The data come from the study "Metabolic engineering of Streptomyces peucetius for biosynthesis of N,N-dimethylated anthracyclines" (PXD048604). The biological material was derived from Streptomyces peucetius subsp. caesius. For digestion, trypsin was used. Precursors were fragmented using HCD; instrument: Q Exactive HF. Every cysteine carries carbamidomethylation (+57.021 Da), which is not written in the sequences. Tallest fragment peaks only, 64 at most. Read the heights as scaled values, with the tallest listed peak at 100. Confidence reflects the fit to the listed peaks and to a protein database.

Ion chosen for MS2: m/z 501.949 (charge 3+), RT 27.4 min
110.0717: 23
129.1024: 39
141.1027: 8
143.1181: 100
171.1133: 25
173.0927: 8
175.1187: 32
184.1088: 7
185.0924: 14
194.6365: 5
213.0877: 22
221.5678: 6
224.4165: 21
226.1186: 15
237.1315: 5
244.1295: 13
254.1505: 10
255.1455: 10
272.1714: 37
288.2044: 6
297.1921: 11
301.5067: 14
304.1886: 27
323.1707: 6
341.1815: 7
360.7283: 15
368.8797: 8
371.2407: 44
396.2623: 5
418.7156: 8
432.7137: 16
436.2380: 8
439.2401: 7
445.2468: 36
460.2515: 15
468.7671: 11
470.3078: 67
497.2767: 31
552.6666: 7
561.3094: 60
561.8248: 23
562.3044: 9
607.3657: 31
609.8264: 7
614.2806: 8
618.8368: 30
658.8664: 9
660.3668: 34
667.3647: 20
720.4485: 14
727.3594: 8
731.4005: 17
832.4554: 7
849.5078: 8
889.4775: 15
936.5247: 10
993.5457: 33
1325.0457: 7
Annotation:
* 110.0717 = imm(H)
* 143.1181 = a2
* 171.1133 = b2
* 175.1187 = y1
* 185.0924 = int PD-CO
* 213.0877 = int PD
* 244.1295 = int DK
* 255.1455 = y2-NH3
* 272.1714 = y2
* 304.1886 = y5++
* 341.1815 = int PDK
* 360.7283 = y6++
* 371.2407 = y3
* 445.2468 = y12+++
* 460.2515 = y8-NH3++
* 468.7671 = y8++
* 470.3078 = y4
* 497.2767 = y9++
* 607.3657 = y5
* 609.8264 = y11-H2O++
* 614.2806 = int PDKGSE
* 618.8368 = y11++
* 667.3647 = y12++
* 720.4485 = y6
* 936.5247 = y8
* 993.5457 = y9
What it could be: {"AVPDKGSELHVVPR": "near certain, 99%"}
PTMs: none | Bonds covered: 10 of 13 | Measured neutral mass: 1502.825 Da | Order not shown by the fragments: A1-V2, D4-K5, S7-E8
Further peaks fit a co-eluting peptide: LGTAVTAVDR [z=2] - y6 660.3668, y7 731.4005, y8 832.4554, y9 889.4775